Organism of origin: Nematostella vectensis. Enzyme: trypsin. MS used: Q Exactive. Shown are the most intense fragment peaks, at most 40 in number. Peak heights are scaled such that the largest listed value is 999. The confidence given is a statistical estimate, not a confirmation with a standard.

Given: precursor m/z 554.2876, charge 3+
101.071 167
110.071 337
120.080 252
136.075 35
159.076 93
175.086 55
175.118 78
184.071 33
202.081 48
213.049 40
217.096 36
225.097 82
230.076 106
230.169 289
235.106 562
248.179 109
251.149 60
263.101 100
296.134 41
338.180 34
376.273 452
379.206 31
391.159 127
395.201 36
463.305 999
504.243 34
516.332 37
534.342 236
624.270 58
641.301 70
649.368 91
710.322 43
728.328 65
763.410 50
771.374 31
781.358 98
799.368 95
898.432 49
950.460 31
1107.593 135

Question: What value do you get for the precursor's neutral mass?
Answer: (m/z − 1.00728) × 3 = 1659.841 Da.

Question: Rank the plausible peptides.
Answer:
  DFQIHSAVNDASK[TMT6plex], confident

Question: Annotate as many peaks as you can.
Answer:
101.071 imm Q
110.071 imm H
120.080 imm F
159.076 int. SA
202.081 int. ND-CO
225.097 int. HS
230.076 int. ND
230.169 intact tag
235.106 a2
251.149 int. IH
263.101 b2
296.134 int. HSA
338.180 int. IHS
376.273 y1
379.206 int. QIH
391.159 b3
395.201 int. HSAV
463.305 y2
504.243 b4
516.332 y3-H2O
534.342 y3
624.270 b5-NH3
641.301 b5
649.368 y4
710.322 b6-H2O
728.328 b6
763.410 y5
771.374 a7
781.358 b7-H2O
799.368 b7
898.432 b8

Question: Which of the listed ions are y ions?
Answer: y1, y2, y3, y4 and y5.